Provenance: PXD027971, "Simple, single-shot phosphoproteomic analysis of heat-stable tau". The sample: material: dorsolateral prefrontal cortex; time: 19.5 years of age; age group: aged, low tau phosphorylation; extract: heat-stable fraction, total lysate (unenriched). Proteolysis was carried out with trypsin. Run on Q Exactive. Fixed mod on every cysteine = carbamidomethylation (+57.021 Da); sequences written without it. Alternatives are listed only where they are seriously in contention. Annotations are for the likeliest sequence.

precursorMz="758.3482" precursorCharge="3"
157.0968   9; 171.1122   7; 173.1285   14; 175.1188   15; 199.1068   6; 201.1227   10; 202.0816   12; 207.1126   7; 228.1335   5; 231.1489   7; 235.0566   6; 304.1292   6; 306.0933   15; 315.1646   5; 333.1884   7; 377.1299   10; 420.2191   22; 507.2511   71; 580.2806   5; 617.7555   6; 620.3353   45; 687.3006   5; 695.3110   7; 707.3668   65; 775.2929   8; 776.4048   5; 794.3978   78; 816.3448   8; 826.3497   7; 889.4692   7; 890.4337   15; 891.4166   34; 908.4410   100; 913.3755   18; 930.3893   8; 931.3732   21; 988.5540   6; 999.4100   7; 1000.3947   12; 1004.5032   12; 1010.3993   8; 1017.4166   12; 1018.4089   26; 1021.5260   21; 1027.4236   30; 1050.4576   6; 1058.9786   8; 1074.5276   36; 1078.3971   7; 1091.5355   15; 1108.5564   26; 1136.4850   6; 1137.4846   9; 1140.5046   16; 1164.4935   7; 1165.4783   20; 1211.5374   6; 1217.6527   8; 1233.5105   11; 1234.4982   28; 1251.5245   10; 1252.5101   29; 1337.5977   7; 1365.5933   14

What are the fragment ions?
175.1188 = y1; 333.1884 = y3; 420.2191 = y4; 507.2511 = y5; 620.3353 = y6; 707.3668 = y7; 794.3978 = y8; 908.4410 = y9; 1021.5260 = y10; 1108.5564 = y11; 1058.9786 = y20²⁺; 157.0968 = b2; 687.3006 = b7; 816.3448 = b8; 931.3732 = b9; 1018.4089 = b10; 1165.4783 = b11; 1252.5101 = b12; 1365.5933 = b13; 890.4337 = y9-H2O; 891.4166 = y9-NH3; 1004.5032 = y10-NH3; 1091.5355 = y11-NH3; 1050.4576 = y20-NH3²⁺; 1000.3947 = b10-H2O; 1234.4982 = b12-H2O; 617.7555 = b12-H2O²⁺; 1137.4846 = a11; 1337.5977 = a13; 173.1285 = internal SL-CO; 201.1227 = internal SL; 202.0816 = internal NS; 228.1335 = internal LN; 315.1646 = internal SLN

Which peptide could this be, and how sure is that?
GVSGDRDEN[Deamidated]SFSLNSSLSSSAR
Match confidence: probable

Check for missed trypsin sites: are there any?
The count is 1, after R6.

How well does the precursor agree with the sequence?
Theory gives m/z 758.3474; the error is then +1.1 ppm.

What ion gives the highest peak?
You are looking at y9 at m/z 908.4410, which corresponds to the last 9 residues (NSSLSSSAR), charge 1+.